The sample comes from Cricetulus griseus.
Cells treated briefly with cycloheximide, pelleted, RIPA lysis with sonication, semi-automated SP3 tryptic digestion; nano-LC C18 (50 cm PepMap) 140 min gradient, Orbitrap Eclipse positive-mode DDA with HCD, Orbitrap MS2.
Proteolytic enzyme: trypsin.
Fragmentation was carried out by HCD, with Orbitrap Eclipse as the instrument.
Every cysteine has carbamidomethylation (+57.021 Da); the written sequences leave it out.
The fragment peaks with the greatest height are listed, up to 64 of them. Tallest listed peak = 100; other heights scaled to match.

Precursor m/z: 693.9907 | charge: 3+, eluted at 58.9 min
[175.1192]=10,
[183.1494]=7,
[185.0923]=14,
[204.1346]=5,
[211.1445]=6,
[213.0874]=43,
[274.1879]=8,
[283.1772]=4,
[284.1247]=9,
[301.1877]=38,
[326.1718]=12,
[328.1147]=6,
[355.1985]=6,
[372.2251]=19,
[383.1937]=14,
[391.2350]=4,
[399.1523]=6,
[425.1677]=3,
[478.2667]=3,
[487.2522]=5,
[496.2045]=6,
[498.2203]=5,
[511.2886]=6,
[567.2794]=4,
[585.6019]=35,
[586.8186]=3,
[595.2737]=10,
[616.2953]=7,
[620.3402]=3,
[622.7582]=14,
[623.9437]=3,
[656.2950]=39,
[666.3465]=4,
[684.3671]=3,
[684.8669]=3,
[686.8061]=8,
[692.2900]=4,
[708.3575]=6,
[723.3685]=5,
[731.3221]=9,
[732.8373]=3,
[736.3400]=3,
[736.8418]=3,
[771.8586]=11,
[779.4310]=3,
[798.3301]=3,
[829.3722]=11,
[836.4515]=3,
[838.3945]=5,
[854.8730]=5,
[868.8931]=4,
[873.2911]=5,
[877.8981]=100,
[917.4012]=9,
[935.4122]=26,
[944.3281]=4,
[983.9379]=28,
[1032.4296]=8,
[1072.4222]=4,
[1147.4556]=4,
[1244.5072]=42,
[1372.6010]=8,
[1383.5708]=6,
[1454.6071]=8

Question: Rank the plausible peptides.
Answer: IPDPDAVKPDDWDEDAPGK (very strong)

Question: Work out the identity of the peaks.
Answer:
204.1346: y2
301.1877: y3
372.2251: y4
487.2522: y5
616.2953: y6
731.3221: y7
917.4012: y8
1032.4296: y9
1147.4556: y10
1244.5072: y11
622.7582: y11++
1372.6010: y12
686.8061: y12++
736.3400: y13++
771.8586: y14++
829.3722: y15++
877.8981: y16++
585.6019: y16+++
935.4122: y17++
623.9437: y17+++
983.9379: y18++
656.2950: y18+++
211.1445: b2
326.1718: b3
708.3575: b7
836.4515: b8
732.8373: b13++
854.8730: b15++
283.1772: y3-H2O
355.1985: y4-NH3
868.8931: y16-H2O++
183.1494: a2
185.0923: int. PD-CO
213.0874: int. PD
284.1247: int. PDA
328.1147: int. DPD
383.1937: int. PDAV
399.1523: int. DPDA
425.1677: int. PDPD
496.2045: int. PDPDA
511.2886: int. PDAVK
595.2737: int. PDPDAV
736.8418: y13++ isotope